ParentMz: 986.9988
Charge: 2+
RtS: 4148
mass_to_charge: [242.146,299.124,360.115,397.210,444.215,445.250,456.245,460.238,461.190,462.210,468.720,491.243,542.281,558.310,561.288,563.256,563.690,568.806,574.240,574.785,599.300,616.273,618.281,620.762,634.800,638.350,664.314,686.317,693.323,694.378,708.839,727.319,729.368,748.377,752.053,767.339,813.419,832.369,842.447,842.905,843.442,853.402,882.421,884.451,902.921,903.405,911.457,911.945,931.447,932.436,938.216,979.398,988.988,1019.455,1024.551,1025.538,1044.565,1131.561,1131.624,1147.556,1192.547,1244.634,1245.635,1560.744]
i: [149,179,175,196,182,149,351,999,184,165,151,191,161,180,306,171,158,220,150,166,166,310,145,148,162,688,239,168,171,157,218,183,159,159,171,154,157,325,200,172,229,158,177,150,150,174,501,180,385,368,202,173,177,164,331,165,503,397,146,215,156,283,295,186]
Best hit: [+57.0215]-AIVDC[+57.0215]IISIVEENPESK - 70%
Peak identities:
242.146  b2
456.245  b4
460.238  y4
616.273  b5
729.368  b6
832.369  y7
842.447  b7
911.457  b8-H2O
931.447  y8
1024.551  b9-H2O
1131.561  y10
1244.634  y11
1245.635  y11 iso1

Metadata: This one is from Homo sapiens. The sample: strain: FreeStyle 293-F; material: cells; treatment: vehicle (DMSO); time: 10 min. The protease used was trypsin.